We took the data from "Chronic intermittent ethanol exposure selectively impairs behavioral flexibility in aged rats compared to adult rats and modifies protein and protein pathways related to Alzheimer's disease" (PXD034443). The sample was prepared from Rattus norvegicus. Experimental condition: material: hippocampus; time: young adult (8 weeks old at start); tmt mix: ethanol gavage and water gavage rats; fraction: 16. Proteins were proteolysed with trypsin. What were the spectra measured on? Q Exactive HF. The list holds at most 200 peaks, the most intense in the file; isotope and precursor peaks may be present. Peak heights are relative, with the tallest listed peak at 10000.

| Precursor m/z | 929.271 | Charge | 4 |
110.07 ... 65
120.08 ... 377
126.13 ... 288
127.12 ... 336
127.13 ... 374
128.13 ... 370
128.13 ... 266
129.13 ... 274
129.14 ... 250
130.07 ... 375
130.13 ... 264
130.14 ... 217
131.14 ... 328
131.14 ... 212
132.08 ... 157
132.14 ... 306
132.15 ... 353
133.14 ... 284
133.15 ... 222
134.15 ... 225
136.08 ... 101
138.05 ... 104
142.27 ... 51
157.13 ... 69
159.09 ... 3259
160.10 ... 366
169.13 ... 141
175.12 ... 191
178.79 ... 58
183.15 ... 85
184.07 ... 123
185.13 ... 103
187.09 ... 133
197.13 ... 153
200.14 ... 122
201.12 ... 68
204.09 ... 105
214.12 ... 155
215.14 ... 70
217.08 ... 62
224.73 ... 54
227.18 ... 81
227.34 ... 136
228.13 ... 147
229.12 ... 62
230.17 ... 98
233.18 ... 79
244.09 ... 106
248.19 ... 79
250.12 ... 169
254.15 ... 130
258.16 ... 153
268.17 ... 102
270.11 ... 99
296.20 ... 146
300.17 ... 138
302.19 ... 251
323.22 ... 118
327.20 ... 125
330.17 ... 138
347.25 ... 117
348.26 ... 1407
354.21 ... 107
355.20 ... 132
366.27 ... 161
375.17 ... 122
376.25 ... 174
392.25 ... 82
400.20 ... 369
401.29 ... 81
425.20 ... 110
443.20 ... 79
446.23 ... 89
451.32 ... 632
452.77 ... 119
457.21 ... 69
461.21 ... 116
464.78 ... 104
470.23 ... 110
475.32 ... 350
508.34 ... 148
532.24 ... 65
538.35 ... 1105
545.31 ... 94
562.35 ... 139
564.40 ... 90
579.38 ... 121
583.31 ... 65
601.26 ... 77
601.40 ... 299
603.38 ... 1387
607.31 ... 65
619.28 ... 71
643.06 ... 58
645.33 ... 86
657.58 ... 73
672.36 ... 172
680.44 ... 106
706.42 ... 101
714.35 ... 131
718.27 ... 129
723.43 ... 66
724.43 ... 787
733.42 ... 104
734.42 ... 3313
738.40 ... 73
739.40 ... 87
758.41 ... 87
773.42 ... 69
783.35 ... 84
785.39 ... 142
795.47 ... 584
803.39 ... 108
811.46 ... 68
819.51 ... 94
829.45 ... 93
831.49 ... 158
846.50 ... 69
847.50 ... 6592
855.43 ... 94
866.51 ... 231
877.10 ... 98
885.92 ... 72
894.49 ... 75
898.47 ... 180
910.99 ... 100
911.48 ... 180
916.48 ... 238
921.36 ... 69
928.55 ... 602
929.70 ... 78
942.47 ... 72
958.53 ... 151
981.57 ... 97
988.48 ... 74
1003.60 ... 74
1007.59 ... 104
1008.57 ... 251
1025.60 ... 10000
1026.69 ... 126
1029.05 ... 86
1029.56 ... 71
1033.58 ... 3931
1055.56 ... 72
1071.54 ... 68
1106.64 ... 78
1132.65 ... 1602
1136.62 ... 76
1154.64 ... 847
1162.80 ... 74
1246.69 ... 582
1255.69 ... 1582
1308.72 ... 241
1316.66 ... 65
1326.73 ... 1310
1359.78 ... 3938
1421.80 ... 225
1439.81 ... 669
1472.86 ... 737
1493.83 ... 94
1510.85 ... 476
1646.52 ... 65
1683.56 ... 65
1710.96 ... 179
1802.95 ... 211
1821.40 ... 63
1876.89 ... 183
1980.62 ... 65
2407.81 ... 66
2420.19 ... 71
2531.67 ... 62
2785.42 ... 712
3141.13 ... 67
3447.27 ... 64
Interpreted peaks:
175.12 y1 +R
401.29 y3 +LL
601.40 y5 +SL
831.49 y7 +TE
464.78 y8++ +P
1025.60 y9 +P
1154.64 y10 +E
1255.69 y11 +T
1326.73 y12 +A
1439.81 y13 +L
1510.85 y14 +A
1710.96 y16 +SL
376.25 b1 +[+304.2071]-A
475.32 b2 +V
603.38 b3 +Q
734.42 b4 +M
847.50 b5 +L
1033.58 b6 +W
1132.65 b7 +V
1246.69 b8 +N
1359.78 b9 +L
1472.86 b10 +I
1007.59 y9-H2O
1008.57 y9-NH3
1308.72 y12-H2O
1421.80 y13-H2O
1493.83 y14-NH3
1802.95 b13-NH3
348.26 a1
706.42 a4
819.51 a5
157.13 int. LA-CO
185.13 int. LA
197.13 int. TL-H2O
200.14 int. VQ-CO
201.12 int. SL
214.12 int. VN
215.14 int. TL
217.08 int. DT
227.18 int. LI
228.13 int. VQ
300.17 int. LW
327.20 int. VNL
330.17 int. DTL
400.20 int. WVN
425.20 int. TEPP
461.21 int. IMDT
159.09 W immonium
126.13 tag reporter
127.12 tag reporter
127.13 tag reporter
128.13 tag reporter
128.13 tag reporter
129.13 tag reporter
129.14 tag reporter
130.13 tag reporter
130.14 tag reporter
131.14 tag reporter
131.14 tag reporter
132.14 tag reporter
132.15 tag reporter
133.14 tag reporter
133.15 tag reporter
134.15 tag reporter
160.10 W immonium iso1
Sequences that fit:
  [+304.2071]-AVQMLWVNLIMDTLASLALATEPPTESLLLR - very strong
Mods: a TMTpro tag on the N-terminus | Formula: C162[13C]7H282N38[15N]2O48S2 | Matched intensity: 77% | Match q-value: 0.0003 | From protein: Plasma membrane calcium-transporting ATPase 1 (Atp2b1, P11505) | Taxon: Rattus norvegicus | Neutral mass: 3713.055 Da | Residues the ladder does not order: M11-A15, S16-L17, T25-E26, S27-L28